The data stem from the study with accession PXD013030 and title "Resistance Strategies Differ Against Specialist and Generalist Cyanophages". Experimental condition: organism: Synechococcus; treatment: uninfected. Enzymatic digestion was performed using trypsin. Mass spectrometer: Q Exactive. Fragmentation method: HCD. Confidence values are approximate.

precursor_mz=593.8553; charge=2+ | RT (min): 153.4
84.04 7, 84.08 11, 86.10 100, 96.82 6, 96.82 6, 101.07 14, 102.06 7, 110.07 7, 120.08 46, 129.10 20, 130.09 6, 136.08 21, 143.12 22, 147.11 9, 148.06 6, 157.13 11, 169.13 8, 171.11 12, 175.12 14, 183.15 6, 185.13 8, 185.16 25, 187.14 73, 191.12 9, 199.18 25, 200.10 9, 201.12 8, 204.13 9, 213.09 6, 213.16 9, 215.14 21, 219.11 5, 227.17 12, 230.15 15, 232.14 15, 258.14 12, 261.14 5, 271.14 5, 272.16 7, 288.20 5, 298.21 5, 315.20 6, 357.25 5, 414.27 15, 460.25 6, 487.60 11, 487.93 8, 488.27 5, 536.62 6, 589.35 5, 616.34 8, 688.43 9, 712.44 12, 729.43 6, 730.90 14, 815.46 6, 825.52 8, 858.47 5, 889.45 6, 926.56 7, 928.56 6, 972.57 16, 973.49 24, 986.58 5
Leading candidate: TIGAGVVSKIIE [secure]
Mods: none; Molecular formula: C53H95N13O17; Calculated monoisotopic mass: 1185.6969 Da; Matched intensity: 36%; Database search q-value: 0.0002; Measured neutral mass: 1185.696 Da
Marked peaks: immonium E-H2O 84.04, immonium K-NH3 84.08, immonium L/I 86.10, immonium E 102.06, y1 148.06, a2 187.14, b2 215.14, y2 261.14, b3 272.16, int. VSK 315.20, int. VVSK 414.27, y5 589.35, y6 688.43, b10 926.56, y10 972.57
Probably co-isolated: LVDELEQALR/2 at m/z 593.33, with y1 175.12, b2 213.16, y2 288.20, y5 616.34, y6 729.43, y7 858.47, y8 973.49